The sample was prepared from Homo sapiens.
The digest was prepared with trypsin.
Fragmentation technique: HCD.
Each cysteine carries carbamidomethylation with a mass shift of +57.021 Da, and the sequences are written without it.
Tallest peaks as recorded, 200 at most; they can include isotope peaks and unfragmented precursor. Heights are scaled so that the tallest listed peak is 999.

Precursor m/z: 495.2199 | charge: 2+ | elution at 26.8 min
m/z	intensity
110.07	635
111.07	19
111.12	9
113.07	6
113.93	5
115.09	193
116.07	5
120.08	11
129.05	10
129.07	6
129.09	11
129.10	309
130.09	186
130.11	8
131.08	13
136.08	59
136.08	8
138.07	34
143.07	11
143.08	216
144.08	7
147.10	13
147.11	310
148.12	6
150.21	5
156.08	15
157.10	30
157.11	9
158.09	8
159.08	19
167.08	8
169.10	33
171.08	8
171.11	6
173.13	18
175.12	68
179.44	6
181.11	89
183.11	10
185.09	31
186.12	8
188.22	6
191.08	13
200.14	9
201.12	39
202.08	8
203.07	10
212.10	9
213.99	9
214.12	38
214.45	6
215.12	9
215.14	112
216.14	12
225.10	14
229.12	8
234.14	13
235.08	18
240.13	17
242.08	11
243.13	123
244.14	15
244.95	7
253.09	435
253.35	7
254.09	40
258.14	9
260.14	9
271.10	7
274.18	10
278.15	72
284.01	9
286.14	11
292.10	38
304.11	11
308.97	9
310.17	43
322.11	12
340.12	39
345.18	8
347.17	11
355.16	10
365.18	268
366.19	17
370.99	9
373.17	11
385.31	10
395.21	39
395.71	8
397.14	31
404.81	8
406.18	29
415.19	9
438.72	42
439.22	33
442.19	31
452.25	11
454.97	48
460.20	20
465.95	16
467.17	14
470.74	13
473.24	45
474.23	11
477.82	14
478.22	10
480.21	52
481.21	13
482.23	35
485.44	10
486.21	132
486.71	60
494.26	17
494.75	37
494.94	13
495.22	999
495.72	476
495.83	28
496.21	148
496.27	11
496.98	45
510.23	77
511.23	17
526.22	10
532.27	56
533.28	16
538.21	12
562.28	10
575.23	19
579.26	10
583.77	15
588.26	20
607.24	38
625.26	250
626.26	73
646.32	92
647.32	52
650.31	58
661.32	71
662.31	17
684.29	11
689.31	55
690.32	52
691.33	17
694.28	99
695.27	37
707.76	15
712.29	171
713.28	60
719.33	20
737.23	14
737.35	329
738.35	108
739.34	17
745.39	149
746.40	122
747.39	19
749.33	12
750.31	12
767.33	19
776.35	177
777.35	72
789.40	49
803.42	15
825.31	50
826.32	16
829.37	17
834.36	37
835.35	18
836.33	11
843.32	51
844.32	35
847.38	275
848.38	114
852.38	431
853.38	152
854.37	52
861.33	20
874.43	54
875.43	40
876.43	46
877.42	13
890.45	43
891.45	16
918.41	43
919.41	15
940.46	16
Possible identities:
1. HDSGLDSMK 99%
Mods: none; Chemical formula: C39H64N12O16S; Precursor error: -3.2 ppm; Intensity explained: 59%; Cleavages seen: 8 of 8; Source protein: NF-kappa-B inhibitor alpha (NFKBIA, P25963); Protein positions: 30-38; Protein's organism: Homo sapiens; Measured neutral mass: 988.425 Da; Order not fixed by the main ion series: none
Interpreted peaks: 147.11 y1, 278.15 y2, 365.18 y3, 480.21 y4, 650.31 y6, 737.35 y7, 852.38 y8, 253.09 b2, 340.12 b3, 397.14 b4, 510.23 b5, 625.26 b6, 712.29 b7, 843.32 b8, 129.10 y1-H2O, 130.09 y1-NH3, 260.14 y2-H2O, 719.33 y7-H2O, 834.36 y8-H2O, 835.35 y8-NH3, 235.08 b2-H2O, 322.11 b3-H2O, 607.24 b6-H2O, 694.28 b7-H2O, 225.10 a2, 486.21 precursor-H2O²⁺, 495.22 precursor²⁺, 171.11 int. GL, 201.12 int. LD-CO, 203.07 int. DS, 229.12 int. LD, 240.13 int. SGL-H2O, 258.14 int. SGL, 286.14 int. GLD, 373.17 int. DSGL, 110.07 imm H, 111.07 imm H+i, 130.11 y1-H2O+i, 148.12 y1+i, 254.09 b2+i, 366.19 y3+i, 481.21 y4+i, 486.71 precursor-H2O²⁺+i, 495.72 precursor²⁺+i, 626.26 b6+i, 738.35 y7+i, 844.32 b8+i, 853.38 y8+i, 854.37 y8+2i